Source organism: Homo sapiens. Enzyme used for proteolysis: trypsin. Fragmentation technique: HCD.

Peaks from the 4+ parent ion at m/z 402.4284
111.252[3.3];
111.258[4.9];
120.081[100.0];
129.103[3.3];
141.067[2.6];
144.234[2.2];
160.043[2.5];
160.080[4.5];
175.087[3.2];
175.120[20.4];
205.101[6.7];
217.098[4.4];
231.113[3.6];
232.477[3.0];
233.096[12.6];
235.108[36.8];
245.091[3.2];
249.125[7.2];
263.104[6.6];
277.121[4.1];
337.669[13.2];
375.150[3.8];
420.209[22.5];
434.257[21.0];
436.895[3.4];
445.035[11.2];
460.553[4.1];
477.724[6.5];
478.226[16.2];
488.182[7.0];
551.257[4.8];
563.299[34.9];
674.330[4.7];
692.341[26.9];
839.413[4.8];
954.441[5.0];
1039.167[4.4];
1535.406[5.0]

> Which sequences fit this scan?
MTGSEFDFEEMKR (99%)

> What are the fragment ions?
120.081 imm F, 175.120 y1, 205.101 a2, 233.096 b2, 235.108 int(FD-CO), 249.125 int(EF-CO), 263.104 int(FD), 277.121 int(EF), 337.669 y5-H2O(2+), 375.150 int(TGSE), 420.209 y6(2+), 434.257 y3, 477.724 y7(2+), 488.182 b5-H2O, 551.257 y8(2+), 563.299 y4, 674.330 y5-H2O, 692.341 y5, 839.413 y6, 954.441 y7

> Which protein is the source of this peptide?
Rab GDP dissociation inhibitor beta (GDI2, P50395), residues 424 to 436.

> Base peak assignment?
m/z 120.081 is due to imm F, that is, the immonium ion of phenylalanine.

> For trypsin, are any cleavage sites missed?
Total missed: 1 (after K12).

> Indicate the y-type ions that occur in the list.
y1, y3, y4, y5, y6, y7 and y8.